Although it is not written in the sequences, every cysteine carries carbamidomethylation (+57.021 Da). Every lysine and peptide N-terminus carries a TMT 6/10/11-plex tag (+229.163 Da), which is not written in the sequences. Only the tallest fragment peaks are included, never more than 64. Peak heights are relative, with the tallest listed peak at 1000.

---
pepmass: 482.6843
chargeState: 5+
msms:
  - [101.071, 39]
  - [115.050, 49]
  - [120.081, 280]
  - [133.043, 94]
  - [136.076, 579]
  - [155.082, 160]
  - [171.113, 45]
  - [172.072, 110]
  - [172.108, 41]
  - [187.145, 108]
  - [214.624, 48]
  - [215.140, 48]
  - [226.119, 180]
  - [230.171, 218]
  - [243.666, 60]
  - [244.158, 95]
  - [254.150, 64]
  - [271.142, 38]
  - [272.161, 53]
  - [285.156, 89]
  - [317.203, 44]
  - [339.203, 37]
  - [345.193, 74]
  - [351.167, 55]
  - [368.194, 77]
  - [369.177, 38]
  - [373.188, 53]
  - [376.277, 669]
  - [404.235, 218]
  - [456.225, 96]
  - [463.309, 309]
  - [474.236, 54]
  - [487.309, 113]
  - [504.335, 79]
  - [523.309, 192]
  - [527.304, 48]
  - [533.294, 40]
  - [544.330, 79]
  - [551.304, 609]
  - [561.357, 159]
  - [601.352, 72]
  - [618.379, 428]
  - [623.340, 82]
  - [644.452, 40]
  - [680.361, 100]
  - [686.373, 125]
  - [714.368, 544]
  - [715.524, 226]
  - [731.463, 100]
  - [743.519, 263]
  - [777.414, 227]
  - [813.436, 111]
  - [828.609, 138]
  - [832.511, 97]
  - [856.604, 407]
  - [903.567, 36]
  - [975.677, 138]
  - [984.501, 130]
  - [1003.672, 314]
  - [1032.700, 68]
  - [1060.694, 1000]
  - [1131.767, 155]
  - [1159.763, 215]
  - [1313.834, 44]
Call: KGVLFGVPGAFTPGCSK
Confidence: 99%
Mods: only the fixed ones; Chemical formula: C103[13C]12H184N23[15N]3O27S; Mass error: -0.3 ppm; Intensity explained: 51%; Bonds covered: 12 of 16; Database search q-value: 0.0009; Protein: Peroxiredoxin-5, mitochondrial (PRDX5, P30044); Residues: 86-102; Neutral mass: 2408.385 Da
Ion assignments: 1060.69: b6, 376.28: y1, 856.60: b4, 1003.67: b5, 463.31: y2, 120.08: F immonium, 743.52: b3, 777.41: y5, 715.52: a3, 230.17: cleaved tag, 1159.76: b7, 226.12: int PGA, 1131.77: a7, 828.61: a4, 975.68: a5, 680.36: y4, 133.04: C(cam) immonium, 623.34: y3, 1032.70: a6, 254.15: int GVP, 474.24: int PGAFT, 373.19: int PGAF, 1313.83: b9, 644.45: b2

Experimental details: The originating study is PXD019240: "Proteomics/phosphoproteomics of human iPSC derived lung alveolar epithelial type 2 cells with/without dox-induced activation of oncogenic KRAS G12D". Sample organism: Homo sapiens. Recorded for this sample: strain: iPSC line with NKX2-1 GFP and SFTPC tdTomato reporters; material: iPSC-derived alveolar epithelial type 2 cells; genotype: doxycycline-inducible KRAS G12D in AAVS1; extract: whole proteome; tmt mix: doxycycline vs vehicle. Protein cleavage by trypsin. Spectra from Q Exactive HF-X. Processing: isotope clusters collapsed and converted to charge 1; other peaks left as measured.